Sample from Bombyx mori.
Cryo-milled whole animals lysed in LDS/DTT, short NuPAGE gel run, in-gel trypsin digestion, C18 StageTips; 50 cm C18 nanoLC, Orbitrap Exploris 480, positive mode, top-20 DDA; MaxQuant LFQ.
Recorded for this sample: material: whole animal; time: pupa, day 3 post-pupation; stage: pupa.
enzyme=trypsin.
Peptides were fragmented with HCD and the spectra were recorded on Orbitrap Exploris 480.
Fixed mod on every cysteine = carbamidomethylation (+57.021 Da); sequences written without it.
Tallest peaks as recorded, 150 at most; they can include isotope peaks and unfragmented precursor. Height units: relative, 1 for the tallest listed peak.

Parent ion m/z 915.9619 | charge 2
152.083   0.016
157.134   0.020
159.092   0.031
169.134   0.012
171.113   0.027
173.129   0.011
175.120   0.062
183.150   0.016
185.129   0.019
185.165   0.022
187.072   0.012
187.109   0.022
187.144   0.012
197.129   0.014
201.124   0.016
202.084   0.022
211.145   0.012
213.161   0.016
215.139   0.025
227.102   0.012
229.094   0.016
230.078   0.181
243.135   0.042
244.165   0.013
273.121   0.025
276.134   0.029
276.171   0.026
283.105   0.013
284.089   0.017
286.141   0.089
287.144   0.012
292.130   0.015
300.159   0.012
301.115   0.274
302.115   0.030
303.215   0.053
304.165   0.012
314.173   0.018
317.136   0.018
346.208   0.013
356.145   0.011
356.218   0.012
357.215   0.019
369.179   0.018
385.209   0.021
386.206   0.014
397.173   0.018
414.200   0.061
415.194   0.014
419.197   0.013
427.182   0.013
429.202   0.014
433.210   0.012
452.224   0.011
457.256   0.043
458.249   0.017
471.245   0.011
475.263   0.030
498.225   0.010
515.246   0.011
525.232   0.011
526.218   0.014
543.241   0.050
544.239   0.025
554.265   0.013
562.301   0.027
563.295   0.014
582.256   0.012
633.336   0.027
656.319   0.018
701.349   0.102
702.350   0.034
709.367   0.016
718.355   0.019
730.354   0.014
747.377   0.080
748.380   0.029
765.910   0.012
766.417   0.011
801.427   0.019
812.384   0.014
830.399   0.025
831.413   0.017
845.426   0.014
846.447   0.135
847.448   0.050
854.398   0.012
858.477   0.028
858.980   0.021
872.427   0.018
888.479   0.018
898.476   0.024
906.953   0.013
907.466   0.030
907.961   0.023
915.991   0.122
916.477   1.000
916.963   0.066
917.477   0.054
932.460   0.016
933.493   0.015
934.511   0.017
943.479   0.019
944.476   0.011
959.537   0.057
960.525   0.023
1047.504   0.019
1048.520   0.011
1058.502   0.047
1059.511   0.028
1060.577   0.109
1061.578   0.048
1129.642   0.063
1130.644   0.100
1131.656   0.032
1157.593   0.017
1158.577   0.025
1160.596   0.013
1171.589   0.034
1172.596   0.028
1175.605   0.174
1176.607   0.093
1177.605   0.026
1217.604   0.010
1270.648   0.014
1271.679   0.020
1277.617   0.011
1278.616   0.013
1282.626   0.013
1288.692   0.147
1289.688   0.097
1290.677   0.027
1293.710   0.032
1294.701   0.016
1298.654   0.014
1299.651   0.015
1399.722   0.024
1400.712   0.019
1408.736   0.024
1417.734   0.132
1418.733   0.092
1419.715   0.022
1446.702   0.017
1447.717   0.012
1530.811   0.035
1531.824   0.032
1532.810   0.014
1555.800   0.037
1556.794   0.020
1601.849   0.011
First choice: NDALELDTIVNASGDRK
Estimated probability: 0.99
Not ruled out: none
PTMs: none | Formula: C75H127N23O30 | Theoretical neutral mass: 1829.9119 Da | Cleavages seen: 13 of 16 | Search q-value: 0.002 | Source protein: 30K protein 7 (693043, H9B440) | Residues: 226-242
Annotated peaks: int AL-CO 157.134 | int AL 185.129 | int IV-CO 185.165 | int DA 187.072 | int TI-CO 187.144 | int TI-H2O 197.129 | a2 202.084 | int IV 213.161 | int TI 215.139 | b2 230.078 | int LE 243.135 | a3 273.121 | b3-H2O 283.105 | b3-NH3 284.089 | int DAL 300.159 | b3 301.115 | b3 isotope 302.115 | y2 303.215 | int ALE 314.173 | int LEL 356.218 | a4 386.206 | b4-NH3 397.173 | b4 414.200 | int DALE 429.202 | y4-H2O 457.256 | int LELD 471.245 | y4 475.263 | a5 515.246 | b5-H2O 525.232 | b5-NH3 526.218 | b5 543.241 | b5 isotope 544.239 | y5 562.301 | y6 633.336 | y13²⁺ 709.367 | y7-NH3 730.354 | y7 747.377 | y7 isotope 748.380 | y14²⁺ 765.910 | y14²⁺ isotope 766.417 | y15²⁺ 801.427 | y8 846.447 | y8 isotope 847.448 | b8-H2O 854.398 | precursor-H2O²⁺ 906.953 | y9 959.537 | y10 1060.577 | y10 isotope 1061.578 | y11-H2O 1157.593 | y11-NH3 1158.577 | y11 1175.605 | y11 isotope 1176.607 | y11 2nd isotope 1177.605 | y12 1288.692 | y12 isotope 1289.688 | y13-H2O 1399.722 | y13 1417.734 | y13 isotope 1418.733 | y14 1530.811 | y14 isotope 1531.824 | y15 1601.849